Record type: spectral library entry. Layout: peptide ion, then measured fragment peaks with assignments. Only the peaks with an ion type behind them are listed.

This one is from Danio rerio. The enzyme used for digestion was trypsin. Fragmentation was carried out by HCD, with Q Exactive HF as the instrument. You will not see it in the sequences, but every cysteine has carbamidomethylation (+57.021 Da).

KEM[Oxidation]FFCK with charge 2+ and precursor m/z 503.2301
120.08  3277 (imm F)
129.10  10000 (y1-18)
130.09  3656 (y1-17)
133.04  1978 (imm C(cam))
147.11  8346 (y1)
240.14  1165 (b2-18)
258.14  1015 (b2)
307.14  2500 (y2)
454.21  973 (y3)
494.72  1081 (prec-17(2+))
601.28  760 (y4)
684.32  1520 (y5-64)
748.31  1001 (y5)
795.35  896 (b6-64)
813.36  1960 (y6-64)
877.36  1227 (y6)
Confidence: secure, 99%

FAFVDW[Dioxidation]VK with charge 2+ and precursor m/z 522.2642
120.08  10000 (imm F)
129.10  466 (y1-18)
130.09  295 (y1-17)
147.11  575 (y1)
191.12  3462 (a2)
215.10  130 (internal-VD)
219.11  2131 (b2)
219.15  856 (internal-FV-28)
228.17  109 (y2-18)
246.18  1396 (y2)
247.15  428 (internal-FV)
318.15  311 (internal-W[Dioxidation]V)
334.10  676 (internal-DW[Dioxidation])
362.17  580 (internal-FVD)
366.18  318 (b3)
446.24  248 (y3-18)
464.25  197 (y3)
561.27  388 (y4-18)
579.28  908 (y4)
580.24  549 (internal-FVDW[Dioxidation])
660.34  310 (y5-18)
678.35  1135 (y5)
807.41  562 (y6-18)
825.42  2173 (y6)
896.45  951 (y7)
Confidence: probable, 90%